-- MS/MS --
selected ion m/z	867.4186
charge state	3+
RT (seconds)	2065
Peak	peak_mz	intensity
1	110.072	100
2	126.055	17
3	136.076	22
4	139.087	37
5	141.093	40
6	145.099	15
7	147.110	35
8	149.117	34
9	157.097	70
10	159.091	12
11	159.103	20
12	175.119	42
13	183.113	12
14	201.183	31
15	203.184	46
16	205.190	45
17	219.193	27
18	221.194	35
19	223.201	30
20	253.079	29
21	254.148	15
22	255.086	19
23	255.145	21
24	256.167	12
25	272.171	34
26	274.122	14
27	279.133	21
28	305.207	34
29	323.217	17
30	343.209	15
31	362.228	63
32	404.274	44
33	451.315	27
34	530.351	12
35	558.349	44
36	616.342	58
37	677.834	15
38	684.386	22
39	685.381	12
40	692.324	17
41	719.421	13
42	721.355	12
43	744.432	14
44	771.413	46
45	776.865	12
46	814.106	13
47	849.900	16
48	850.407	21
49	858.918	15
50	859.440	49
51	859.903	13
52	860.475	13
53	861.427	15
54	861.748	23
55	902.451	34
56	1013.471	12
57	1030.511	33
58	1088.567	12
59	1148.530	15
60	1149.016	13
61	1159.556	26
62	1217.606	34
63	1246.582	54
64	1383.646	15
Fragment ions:
y1: 175.12
y2: 272.17
y3: 343.21
y7: 684.39
y8: 771.41
y9: 902.45
y10: 1030.51
y11: 1159.56
y12: 1246.58
y13: 1383.65
y13(2+): 692.32
b1: 362.23
b3: 558.35
b4: 744.43
b7: 1088.57
b8: 1217.61
b9(2+): 677.83
b10(2+): 721.36
b12(2+): 849.90
y2-NH3: 255.15
y10-NH3: 1013.47
b11-H2O(2+): 776.87
a3: 530.35
parent-H2O(3+): 861.43
parent-NH3(3+): 861.75
immonium H: 110.07
immonium W: 159.09
b12(2+)+i: 850.41
Proposed sequence: [iTRAQ8plex]-GPVWDTQEHSEQMSGGNLAPR
Estimated probability: 99%
Mods: an iTRAQ 8-plex tag on the N-terminus; Calculated mass: 2599.2392 Da; Share of listed intensity explained: 45%; Bond coverage: 14 of 20; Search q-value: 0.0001; From protein: Protein containing Polysaccharide lyase family 8, central (C7M84_023750, A0A423U2Y7); Location: 29-49; Protein's organism: Penaeus vannamei; Precursor neutral mass: 2599.234 Da; Specificity: one end was not made by the enzyme; Order taken from the database: P2-V3, D5-Q7, G15-L18

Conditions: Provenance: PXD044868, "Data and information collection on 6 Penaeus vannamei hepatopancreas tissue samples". The sample was taken from Penaeus vannamei. Recorded for this sample: material: hepatopancreas; treatment: white spot syndrome virus infection; time: 12 h post infection. Digestion was done with trypsin. Mass spectrometer: Q Exactive HF.